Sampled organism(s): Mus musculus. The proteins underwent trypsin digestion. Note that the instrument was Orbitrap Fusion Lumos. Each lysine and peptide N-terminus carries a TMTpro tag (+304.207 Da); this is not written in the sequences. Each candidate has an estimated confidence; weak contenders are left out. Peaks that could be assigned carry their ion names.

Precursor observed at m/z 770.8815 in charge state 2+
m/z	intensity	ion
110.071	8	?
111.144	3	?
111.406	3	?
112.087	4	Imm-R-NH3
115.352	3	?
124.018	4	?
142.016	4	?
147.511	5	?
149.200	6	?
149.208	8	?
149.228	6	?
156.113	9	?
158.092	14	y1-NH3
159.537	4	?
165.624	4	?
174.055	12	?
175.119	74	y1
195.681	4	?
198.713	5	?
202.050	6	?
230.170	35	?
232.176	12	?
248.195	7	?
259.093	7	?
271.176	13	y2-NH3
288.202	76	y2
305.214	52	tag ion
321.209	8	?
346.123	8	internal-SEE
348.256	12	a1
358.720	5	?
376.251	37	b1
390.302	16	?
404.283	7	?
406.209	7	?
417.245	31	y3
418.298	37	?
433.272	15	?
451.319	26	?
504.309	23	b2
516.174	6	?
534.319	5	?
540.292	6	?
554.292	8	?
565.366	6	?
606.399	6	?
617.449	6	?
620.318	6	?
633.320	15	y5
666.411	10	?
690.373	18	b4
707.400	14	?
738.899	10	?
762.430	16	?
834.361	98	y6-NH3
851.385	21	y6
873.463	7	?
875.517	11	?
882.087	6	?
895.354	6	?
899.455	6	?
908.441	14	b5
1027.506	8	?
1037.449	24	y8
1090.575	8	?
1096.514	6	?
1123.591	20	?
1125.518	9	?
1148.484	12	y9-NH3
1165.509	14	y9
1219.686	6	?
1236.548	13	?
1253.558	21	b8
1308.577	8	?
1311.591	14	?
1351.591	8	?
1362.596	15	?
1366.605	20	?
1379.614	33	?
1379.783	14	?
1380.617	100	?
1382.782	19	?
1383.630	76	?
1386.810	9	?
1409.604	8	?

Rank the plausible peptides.
AQGEW(+31.99)SEELR, 0.90

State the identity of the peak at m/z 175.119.
m/z 175.119 is identified as y1, representing the last residue (R), charge 1+.

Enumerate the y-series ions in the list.
y1, y2, y3, y5, y6, y8 and y9.

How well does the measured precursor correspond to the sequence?
Computed m/z 770.8818, giving -0.4 ppm error.

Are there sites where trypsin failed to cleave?
None present.